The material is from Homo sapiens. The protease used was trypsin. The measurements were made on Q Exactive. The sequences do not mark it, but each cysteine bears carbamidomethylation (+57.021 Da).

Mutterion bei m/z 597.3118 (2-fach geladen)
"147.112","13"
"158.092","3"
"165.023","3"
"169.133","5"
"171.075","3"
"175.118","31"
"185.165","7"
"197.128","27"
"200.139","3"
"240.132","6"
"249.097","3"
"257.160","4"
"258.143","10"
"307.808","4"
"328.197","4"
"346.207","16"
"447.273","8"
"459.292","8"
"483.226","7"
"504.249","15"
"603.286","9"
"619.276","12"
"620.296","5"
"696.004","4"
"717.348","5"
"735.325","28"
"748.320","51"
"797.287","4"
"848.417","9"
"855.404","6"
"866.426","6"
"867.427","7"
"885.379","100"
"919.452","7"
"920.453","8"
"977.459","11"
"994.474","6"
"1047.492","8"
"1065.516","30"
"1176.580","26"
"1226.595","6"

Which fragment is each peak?
y9 1065.516, b6 735.325, y3 346.207, y1 147.112, y8-NH3 977.459, y2-NH3 258.143, b5-NH3 603.286, b7 848.417, b9 1047.492, y4 459.292, b8 isotope 920.453, y7 isotope 867.427, b8 919.452, y7 866.426, y8 994.474, b5 620.296, b3 328.197, y2-H2O 257.160, b2 200.139

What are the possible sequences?
KAQYEDIAQK
Confidence: 0.99

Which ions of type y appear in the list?
y1, y3, y4, y7, y8 and y9.